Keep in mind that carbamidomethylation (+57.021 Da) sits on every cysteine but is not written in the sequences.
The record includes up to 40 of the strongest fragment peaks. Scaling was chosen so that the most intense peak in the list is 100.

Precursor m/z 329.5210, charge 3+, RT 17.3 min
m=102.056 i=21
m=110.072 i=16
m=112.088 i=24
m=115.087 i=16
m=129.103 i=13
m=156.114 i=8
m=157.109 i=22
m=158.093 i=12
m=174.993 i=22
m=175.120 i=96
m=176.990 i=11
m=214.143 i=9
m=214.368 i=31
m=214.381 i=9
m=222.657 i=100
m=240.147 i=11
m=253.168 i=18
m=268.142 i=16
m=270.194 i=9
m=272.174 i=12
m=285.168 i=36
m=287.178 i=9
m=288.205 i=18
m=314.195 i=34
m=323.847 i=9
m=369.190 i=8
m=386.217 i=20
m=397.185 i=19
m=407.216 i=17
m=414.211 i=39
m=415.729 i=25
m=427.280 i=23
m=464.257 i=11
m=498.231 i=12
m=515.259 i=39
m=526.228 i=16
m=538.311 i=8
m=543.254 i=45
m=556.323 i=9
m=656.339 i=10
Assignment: RQEELRR
Confidence: 0.90
PTMs: none
Elemental formula: C39H71N17O13
Precursor mass error: -0.6 ppm
Bond coverage: 6 of 6
Measured neutral mass: 985.541 Da
Residues whose order the peaks leave open: none
Peaks accounted for: y3++ at 222.657 | y1 at 175.120 | b4 at 543.254 | b3 at 414.211 | a4 at 515.259 | b2 at 285.168 | y2-NH3 at 314.195 | y6++ at 415.729 | imm(R-NH3) at 112.088 | y3-NH3 at 427.280 | y1-H2O at 157.109 | imm(E) at 102.056 | a3 at 386.217 | b3-NH3 at 397.185 | y6-NH3++ at 407.216 | b4-NH3 at 526.228 | b2-NH3 at 268.142 | y1-NH3 at 158.093 | b5 at 656.339 | parent-NH3+++ at 323.847 | y3-NH3++ at 214.143 | y4-NH3 at 556.323 | int LR at 270.194 | y4++ at 287.178

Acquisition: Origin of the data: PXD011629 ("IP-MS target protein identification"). Protein cleavage by trypsin. Frag. method: HCD.